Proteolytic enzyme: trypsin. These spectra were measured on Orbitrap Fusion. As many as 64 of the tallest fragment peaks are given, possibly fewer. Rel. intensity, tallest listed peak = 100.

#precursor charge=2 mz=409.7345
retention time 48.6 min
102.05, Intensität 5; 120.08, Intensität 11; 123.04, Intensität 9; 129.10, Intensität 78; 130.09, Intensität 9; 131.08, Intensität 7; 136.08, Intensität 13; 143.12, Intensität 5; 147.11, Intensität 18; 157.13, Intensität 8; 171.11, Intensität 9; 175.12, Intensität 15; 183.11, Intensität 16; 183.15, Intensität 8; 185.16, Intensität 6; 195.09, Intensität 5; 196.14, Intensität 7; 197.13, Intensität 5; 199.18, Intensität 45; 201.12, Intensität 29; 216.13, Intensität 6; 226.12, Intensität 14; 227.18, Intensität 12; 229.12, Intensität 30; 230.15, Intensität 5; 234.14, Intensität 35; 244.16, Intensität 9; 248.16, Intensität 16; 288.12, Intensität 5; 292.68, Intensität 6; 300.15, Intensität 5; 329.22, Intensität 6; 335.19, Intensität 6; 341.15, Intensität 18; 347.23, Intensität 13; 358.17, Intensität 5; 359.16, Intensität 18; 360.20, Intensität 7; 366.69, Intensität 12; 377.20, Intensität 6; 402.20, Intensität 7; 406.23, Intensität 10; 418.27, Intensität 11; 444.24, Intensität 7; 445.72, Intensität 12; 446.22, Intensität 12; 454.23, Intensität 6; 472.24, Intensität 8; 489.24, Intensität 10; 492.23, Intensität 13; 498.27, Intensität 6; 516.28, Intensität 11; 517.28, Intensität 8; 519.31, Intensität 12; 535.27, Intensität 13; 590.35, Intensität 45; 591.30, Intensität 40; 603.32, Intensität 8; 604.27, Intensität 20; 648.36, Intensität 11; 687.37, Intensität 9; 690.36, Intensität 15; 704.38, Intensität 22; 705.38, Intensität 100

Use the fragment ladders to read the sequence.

Since the precursor at m/z 409.7345 has charge 2+, its neutral mass is 817.454 Da.

From the C-terminus, the y series, with water plus one proton (19.018) as its origin:
y1 147.11: +128.09 = K
y2 234.14: +87.03 = S
y3 347.23: +113.09 = L/I
y4 418.27: +71.04 = A
y5 519.31: +101.04 = T
y6 590.35: +71.04 = A
y7 705.38: +115.03 = D
Last y ion to whole peptide (MH+): 113.08 = L/I

b series read N-terminus first; origin at a proton (1.007):
b2 229.12: +228.11 = perhaps D + L/I, or E + V, or M + P (order unknown)
b3 300.15: +71.03 = A
b5 472.24: +172.09 = perhaps A + T (order unknown)
Last b -> MH+ - H2O (whole peptide): 328.21 = residues left unassigned

The peptide comes out as IDATAISK, calculated mass 817.455 Da. The ladders do not distinguish L from I.

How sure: confident
Marked peaks:
- 705.38: y(7)
- 129.10: y(1)-H2O
- 590.35: y(6)
- 234.14: y(2)
- 229.12: b(2)
- 201.12: a(2)
- 359.16: DATA internal
- 147.11: y(1)
- 347.23: y(3)
- 519.31: y(5)
- 418.27: y(4)
- 687.37: y(7)-H2O
- 130.09: y(1)-NH3
- 472.24: b(5)
- 444.24: a(5)
- 216.13: y(2)-H2O
- 329.22: y(3)-H2O
- 454.23: b(5)-H2O
- 288.12: DAT internal
- 300.15: b(3)